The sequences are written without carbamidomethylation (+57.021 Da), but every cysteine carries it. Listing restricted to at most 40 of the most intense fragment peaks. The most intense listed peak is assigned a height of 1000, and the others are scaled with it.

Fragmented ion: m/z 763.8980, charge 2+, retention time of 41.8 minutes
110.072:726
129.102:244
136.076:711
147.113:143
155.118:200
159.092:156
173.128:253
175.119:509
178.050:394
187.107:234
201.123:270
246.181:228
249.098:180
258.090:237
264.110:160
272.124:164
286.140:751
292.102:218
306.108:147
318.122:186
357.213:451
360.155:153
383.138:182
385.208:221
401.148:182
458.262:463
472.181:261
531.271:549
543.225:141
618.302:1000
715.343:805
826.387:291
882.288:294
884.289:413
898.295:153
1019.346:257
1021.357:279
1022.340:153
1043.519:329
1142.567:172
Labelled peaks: 715.343 [y6], 286.140 [b3], 458.262 [y4], 357.213 [a4], 1043.519 [y9], 826.387 [y7-17], 129.102 [y1-18], 246.181 [y2], 385.208 [b4], 272.124 [internal GDV], 147.113 [y1]
Leading candidate: LGDVVSIQPCPDVK - 99%
PTMs: only the fixed ones; Theoretical neutral mass: 1525.7810 Da; Error: +0.3 ppm; Matched intensity: 32%; Bonds covered: 7 of 13; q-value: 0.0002; Organism: Elysia crispata; Observed mass: 1525.781 Da; Order not fixed by the main ion series: L1-D3, S6-Q8, P9-C10, P11-D12

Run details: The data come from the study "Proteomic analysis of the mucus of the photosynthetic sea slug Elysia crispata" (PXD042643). The specimen is from Elysia crispata. The protease here was trypsin. Fragmentation: HCD; instrument: Q Exactive.